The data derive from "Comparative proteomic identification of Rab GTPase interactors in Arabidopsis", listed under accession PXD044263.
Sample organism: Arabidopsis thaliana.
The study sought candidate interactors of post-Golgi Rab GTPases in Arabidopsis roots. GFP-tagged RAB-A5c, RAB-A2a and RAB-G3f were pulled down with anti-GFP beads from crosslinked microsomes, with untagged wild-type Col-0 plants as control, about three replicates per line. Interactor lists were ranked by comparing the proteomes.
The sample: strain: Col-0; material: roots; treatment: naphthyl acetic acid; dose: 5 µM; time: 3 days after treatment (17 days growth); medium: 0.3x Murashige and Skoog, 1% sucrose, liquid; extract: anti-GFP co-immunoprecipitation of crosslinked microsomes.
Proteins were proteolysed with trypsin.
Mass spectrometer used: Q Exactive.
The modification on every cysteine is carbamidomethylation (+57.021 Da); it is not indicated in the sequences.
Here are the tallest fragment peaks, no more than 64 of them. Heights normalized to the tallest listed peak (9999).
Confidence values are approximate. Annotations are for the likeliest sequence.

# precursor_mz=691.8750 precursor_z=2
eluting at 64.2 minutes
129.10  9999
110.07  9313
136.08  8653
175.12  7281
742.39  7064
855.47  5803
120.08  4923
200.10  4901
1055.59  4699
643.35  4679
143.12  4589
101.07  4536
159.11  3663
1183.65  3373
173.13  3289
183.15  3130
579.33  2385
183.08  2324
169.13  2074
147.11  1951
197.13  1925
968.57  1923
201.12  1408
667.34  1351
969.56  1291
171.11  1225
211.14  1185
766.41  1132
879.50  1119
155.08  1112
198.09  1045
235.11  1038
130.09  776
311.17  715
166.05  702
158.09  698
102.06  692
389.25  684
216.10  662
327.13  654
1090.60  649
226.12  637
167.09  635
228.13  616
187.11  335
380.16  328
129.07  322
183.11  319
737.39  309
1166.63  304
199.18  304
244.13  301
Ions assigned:
ion	m/z
imm. Y	136.08
y1	175.12
y6	742.39
y7	855.47
imm. F	120.08
b2	200.10
y9	1055.59
int. VA-CO	143.12
imm. Q	101.07
y10	1183.65
int. SL-CO	173.13
y5	579.33
b2-NH3	183.08
y8	968.57
int. SL	201.12
int. VA	171.11
int. QS-H2O	198.09
int. SF	235.11
y1-NH3	158.09
int. QS	216.10
int. SL-H2O	183.11
y10-NH3	1166.63
Peptide: AQQSLIYSFVAR (confident)
Mods: none
Formula: C63H99N17O18
Intensity explained: 58%
Backbone bonds with an ion: 7 of 11
Observed mass: 1381.735 Da
Stretches of unproven order: A1-Q2, S8-A11